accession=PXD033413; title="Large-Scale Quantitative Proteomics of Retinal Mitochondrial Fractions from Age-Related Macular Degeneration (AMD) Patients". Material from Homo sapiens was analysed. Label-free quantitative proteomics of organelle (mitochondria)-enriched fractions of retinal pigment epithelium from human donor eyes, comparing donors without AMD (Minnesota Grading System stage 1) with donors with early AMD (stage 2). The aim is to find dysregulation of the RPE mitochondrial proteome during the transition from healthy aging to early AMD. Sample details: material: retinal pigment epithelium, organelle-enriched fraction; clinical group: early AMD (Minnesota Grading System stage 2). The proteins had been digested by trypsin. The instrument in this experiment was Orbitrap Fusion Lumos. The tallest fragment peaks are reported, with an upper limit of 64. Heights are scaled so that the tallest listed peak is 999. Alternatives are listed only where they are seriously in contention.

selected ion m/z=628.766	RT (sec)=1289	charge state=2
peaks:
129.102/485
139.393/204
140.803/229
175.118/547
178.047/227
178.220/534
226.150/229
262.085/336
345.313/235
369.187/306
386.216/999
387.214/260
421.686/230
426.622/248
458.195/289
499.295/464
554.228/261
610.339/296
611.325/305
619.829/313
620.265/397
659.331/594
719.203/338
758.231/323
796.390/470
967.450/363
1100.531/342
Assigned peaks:
y1 +R: 175.118
y3 +PN: 386.216
y4 +I: 499.295
y5 +C(cam): 659.331
y6 +H: 796.390
y8 +NG: 967.450
b6: 758.231
y3-NH3: 369.187
a2: 262.085
p-NH3^2: 620.265
Possible peptides:
- C(cam)ENGHC(cam)IPNR (confidence 99%)
Mods: carbamidomethylation on C1 and carbamidomethylation on C6
Cleavages seen: 6 of 9
Organism: Homo sapiens
Neutral mass: 1255.517 Da
Order not fixed by the main ion series: C1-E2, N3-G4, P8-N9